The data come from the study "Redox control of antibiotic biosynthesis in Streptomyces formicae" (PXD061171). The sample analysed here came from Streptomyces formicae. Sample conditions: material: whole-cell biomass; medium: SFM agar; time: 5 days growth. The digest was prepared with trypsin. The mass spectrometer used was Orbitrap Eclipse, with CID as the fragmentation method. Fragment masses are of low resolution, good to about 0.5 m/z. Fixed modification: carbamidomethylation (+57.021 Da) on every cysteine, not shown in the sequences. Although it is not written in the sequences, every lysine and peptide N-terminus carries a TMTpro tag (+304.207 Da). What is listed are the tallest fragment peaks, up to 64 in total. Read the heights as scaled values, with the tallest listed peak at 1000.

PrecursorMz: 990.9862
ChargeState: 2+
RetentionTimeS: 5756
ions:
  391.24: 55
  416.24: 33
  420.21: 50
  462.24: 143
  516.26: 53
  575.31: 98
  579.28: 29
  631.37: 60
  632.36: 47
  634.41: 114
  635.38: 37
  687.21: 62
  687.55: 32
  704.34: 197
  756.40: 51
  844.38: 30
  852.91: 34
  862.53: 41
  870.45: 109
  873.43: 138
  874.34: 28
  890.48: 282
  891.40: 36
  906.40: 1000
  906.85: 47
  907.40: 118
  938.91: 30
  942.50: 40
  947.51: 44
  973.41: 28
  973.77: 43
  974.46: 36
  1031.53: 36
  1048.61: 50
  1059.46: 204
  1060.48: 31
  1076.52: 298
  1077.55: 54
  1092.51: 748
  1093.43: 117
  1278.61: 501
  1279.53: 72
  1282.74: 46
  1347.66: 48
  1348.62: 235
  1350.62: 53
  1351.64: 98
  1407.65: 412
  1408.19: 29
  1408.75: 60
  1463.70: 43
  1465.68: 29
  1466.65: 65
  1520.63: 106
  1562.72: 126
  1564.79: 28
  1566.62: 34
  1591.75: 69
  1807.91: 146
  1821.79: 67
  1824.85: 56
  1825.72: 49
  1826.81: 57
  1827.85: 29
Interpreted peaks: 516.26 -> y(4)+, 631.37 -> y(5)+, 1347.66 -> y(10)+, 420.21 -> b(1)+, 634.41 -> b(3)+, 1350.62 -> b(8)+, 1465.68 -> b(9)+, 1031.53 -> b(6)-H2O+, 635.38 -> b(3)+ M+1
Peptide call: DVDWTQWDDLLDR - very likely, 90%
Elemental formula: C82[13C]7H130N20[15N]2O29 | Theoretical neutral mass: 1979.9550 Da | Precursor mass error: +1.5 ppm | Explained intensity: 7% | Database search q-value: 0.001 | Observed mass: 1979.958 Da | Stretches of unproven order: V2-D3, W4-D8, L10-R13